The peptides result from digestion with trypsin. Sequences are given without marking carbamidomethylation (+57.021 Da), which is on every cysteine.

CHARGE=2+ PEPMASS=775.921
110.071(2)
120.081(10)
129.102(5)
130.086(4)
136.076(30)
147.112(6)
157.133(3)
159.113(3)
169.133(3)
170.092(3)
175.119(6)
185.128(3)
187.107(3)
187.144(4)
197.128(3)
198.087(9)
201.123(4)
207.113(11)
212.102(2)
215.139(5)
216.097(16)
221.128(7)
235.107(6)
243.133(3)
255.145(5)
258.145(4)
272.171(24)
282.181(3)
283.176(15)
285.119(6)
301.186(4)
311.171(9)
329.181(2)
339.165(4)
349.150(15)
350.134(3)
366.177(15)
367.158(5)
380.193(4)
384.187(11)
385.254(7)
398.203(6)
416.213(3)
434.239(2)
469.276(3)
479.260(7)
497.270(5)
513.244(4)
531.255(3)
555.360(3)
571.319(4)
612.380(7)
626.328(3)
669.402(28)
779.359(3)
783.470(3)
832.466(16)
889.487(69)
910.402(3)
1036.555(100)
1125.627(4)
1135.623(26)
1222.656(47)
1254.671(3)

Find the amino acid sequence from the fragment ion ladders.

Since the precursor at m/z 775.921 has charge 2+, its neutral mass is 1549.827 Da.

y ladder as read from the C-terminus, with water plus a proton (19.018) as the base:
y1 175.119: +156.101 = R
y2 272.171: +97.052 = P
y3 385.254: +113.083 = L/I
y5 555.360: +170.106 = a gap (could be A + V, or G + L/I, in either order)
y6 612.380: +57.020 = G
y7 669.402: +57.022 = G
y8 832.466: +163.064 = Y
y9 889.487: +57.021 = G
y10 1036.555: +147.068 = F
y11 1135.623: +99.068 = V
y12 1222.656: +87.033 = S
Delta mass, final y ion to intact peptide (MH+): 328.18 = a gap, not read here

b series (read from the N-terminus; start 1.007, a proton):
b 216.097: +215.090 = a gap (could be N + T, or Q + S, in either order)
b 329.181: +113.084 = L/I
b 416.213: +87.032 = S

Putting the steps together: (215.090 Da)LSVFGYGG(170.106 Da)LPR. This is not a full sequence. Read L as L or I.

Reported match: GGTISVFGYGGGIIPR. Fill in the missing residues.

The gap of 215.090 is GGT, calculated 215.091.
The gap of 170.106 is GI, calculated 170.106.
Total: 1549.825 Da calculated, 1549.827 Da from the precursor.

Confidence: confident
Fragment matches: y1 (175.12), y2 (272.17), y3 (385.25), y5 (555.36), y6 (612.38), y7 (669.40), y8 (832.47), y9 (889.49), y10 (1036.56), y11 (1135.62), y12 (1222.66), b3 (216.10), b4 (329.18), b5 (416.21), y2-NH3 (255.15), b3-H2O (198.09), b4-H2O (311.17), b5-H2O (398.20), b6-H2O (497.27), a4 (301.19), int(SV-CO) (159.11), int(SV) (187.11), int(TI-CO) (187.14), int(TI-H2O) (197.13), int(IS) (201.12), int(TI) (215.14), Imm-F (120.08), Imm-Y (136.08)